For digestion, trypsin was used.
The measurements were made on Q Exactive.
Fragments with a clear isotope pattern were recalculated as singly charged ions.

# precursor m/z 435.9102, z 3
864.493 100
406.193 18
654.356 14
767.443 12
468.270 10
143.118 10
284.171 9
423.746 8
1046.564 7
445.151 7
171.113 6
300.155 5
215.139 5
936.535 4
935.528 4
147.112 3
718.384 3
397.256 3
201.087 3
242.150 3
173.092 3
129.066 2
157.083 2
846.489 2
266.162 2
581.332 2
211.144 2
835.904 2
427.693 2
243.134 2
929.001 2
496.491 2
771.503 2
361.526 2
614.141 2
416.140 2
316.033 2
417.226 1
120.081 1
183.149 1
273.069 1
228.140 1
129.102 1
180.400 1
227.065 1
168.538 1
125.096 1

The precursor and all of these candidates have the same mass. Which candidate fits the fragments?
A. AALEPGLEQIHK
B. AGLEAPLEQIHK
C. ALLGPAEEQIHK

AGLEAPLEQIHK, listed as B.

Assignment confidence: near certain, 99%
Matched peaks: 129.07 b2 | 129.10 y1-H2O | 143.12 int(GL-CO) | 147.11 y1 | 171.11 int(GL) | 173.09 int(EA-CO) | 183.15 int(PL-CO) | 201.09 int(EA) | 211.14 int(PL) | 215.14 int(LE-CO) | 242.15 b3 | 243.13 int(LE) | 266.16 y2-H2O | 284.17 y2 | 300.16 int(GLE) | 397.26 y3 | 423.75 y7-H2O++ | 468.27 y8++ | 581.33 int(PLEQI) | 654.36 y5 | 718.38 int(PLEQIH) | 767.44 y6 | 846.49 y7-H2O | 864.49 y7 | 935.53 y8 | 936.54 y8 M+1 | 1046.56 y9-H2O